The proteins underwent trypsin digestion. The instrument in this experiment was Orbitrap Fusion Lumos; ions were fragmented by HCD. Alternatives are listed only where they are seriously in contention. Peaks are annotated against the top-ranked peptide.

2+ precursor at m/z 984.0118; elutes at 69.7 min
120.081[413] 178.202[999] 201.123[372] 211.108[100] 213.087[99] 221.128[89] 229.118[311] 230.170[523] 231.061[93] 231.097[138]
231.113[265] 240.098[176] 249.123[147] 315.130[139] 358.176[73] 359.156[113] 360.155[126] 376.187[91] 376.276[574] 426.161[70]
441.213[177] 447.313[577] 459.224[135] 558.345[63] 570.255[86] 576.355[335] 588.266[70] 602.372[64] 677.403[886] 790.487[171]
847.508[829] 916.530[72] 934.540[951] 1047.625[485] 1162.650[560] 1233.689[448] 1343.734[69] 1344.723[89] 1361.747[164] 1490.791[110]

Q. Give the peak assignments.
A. 934.540 (y7), 677.403 (y4), 847.508 (y6), 447.313 (y2), 376.276 (y1), 1162.650 (y9), 230.170 (tag ion), 1047.625 (y8), 1233.689 (y10), 120.081 (immonium F), 201.123 (a2), 576.355 (y3), 229.118 (b2), 231.113 (int. FT-H2O), 790.487 (y5), 1361.747 (y11), 249.123 (int. FT), 315.130 (int. QAD), 231.097 (int. TE), 459.224 (b4-H2O), 359.156 (int. TEQ), 1490.791 (y12), 211.108 (b2-H2O), 213.087 (int. TE-H2O), 376.187 (b3), 221.128 (int. FT-CO), 1344.723 (y11-NH3), 358.176 (b3-H2O), 916.530 (y7-H2O), 588.266 (b5-H2O), 1343.734 (y11-H2O), 558.345 (y3-H2O)

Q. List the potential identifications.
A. {"EVFTEQADLSGITEAK(tmt)": "99%"}